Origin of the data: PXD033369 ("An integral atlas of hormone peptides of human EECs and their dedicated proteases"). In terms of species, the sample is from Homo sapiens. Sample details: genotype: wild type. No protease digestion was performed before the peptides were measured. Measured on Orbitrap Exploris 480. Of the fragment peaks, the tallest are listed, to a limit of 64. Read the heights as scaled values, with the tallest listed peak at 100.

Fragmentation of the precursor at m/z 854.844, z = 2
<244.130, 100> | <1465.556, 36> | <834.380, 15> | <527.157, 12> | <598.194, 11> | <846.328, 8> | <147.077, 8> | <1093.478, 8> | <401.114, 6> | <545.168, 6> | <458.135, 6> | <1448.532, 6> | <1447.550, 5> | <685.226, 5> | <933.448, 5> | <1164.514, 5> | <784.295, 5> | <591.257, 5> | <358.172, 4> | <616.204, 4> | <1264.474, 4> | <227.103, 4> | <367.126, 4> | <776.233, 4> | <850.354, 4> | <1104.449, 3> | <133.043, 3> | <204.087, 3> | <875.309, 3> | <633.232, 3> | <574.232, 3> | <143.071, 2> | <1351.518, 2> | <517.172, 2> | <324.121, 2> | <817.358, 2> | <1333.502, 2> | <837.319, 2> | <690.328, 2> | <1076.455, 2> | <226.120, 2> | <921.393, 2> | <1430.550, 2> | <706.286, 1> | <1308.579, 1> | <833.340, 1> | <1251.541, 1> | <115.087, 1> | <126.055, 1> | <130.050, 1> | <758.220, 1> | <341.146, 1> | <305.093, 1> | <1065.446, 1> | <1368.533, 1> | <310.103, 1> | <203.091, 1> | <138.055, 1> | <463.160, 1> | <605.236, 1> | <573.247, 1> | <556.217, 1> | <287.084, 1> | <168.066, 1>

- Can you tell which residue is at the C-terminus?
  Glutamine [Q].

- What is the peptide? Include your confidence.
  [-17.0265]-QEC[+57.0215]GSAC[+57.0215]VKTC[+57.0215]SNPQ
Probability: 99%

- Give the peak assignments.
  130.05 is y1-NH3, 133.04 is imm. C(cam), 147.08 is y1, 226.12 is y2-H2O, 227.10 is y2-NH3, 244.13 is y2, 287.08 is internal-C[+57.0215]GS-H2O, 305.09 is internal-C[+57.0215]GS, 341.15 is y3-NH3, 358.17 is y3, 401.11 is b3, 458.14 is b4, 463.16 is internal-TC[+57.0215]SN, 517.17 is a5, 527.16 is b5-H2O, 545.17 is b5, 598.19 is b6-H2O, 605.24 is y5, 616.20 is b6, 706.29 is y6, 758.22 is b7-H2O, 776.23 is b7, 817.36 is y7-NH3, 834.38 is y7, 846.33 is p-NH3++, 875.31 is b8, 933.45 is y8, 1076.46 is y9-NH3, 1093.48 is y9, 1104.45 is b10, 1164.51 is y10, 1251.54 is y11, 1264.47 is b11, 1308.58 is y12, 1333.50 is b12-H2O, 1351.52 is b12, 1447.55 is b13-H2O, 1448.53 is b13-NH3, 1465.56 is b13